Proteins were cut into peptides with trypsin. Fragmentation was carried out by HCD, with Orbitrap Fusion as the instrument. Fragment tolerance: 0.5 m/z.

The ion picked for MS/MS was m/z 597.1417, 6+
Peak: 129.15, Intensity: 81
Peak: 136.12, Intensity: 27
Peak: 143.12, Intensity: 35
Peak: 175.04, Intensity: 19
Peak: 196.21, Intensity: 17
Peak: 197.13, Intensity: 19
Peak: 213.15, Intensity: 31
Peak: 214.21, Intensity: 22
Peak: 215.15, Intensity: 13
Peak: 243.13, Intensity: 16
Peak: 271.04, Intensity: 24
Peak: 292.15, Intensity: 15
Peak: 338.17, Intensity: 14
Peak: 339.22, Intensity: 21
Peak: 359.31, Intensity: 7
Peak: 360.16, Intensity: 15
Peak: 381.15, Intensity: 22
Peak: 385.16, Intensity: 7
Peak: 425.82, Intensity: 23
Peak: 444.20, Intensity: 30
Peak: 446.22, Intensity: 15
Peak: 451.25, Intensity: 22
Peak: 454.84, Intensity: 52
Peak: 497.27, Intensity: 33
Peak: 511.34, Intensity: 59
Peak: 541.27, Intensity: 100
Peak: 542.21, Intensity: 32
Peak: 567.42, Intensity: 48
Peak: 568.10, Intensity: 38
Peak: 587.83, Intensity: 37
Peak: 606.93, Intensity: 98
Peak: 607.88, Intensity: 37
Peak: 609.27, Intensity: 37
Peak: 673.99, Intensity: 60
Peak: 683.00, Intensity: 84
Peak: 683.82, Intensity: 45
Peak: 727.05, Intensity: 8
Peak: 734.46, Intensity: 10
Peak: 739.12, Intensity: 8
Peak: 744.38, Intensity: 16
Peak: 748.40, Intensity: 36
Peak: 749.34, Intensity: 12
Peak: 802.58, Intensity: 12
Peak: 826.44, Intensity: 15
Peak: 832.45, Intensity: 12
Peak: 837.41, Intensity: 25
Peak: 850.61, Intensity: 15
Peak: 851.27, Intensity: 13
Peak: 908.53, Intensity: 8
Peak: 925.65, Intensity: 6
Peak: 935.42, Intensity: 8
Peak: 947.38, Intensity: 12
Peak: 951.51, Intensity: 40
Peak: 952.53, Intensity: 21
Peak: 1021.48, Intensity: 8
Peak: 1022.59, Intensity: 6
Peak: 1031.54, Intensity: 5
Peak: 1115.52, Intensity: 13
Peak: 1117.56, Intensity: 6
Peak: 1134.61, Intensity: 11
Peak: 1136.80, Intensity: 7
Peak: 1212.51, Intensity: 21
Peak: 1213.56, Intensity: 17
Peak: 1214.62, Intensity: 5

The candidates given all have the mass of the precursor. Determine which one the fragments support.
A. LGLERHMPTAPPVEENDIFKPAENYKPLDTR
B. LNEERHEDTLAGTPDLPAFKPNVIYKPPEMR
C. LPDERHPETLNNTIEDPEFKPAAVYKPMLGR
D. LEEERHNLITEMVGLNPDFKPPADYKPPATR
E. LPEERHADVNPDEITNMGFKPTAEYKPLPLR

The answer is D.

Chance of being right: 99%
Fragment matches: 175.04 = y1 | 444.20 = y4 | 541.27 = y5 | 832.45 = y7 | 947.38 = y8 | 1115.52 = y10 | 1212.51 = y11 | 606.93 = y11 2+ | 744.38 = y13 2+ | 850.61 = y15 2+ | 567.42 = y15 3+ | 243.13 = b2 | 908.53 = b7 | 454.84 = b7 2+ | 1021.48 = b8 | 511.34 = b8 2+ | 1134.61 = b9 | 568.10 = b9 2+ | 683.00 = b11 2+ | 748.40 = b12 2+ | 826.44 = b14 2+ | 1117.56 = b9-NH3 | 136.12 = imm(Y) | 542.21 = y5 isotope | 1022.59 = b8 isotope | 1213.56 = y11 isotope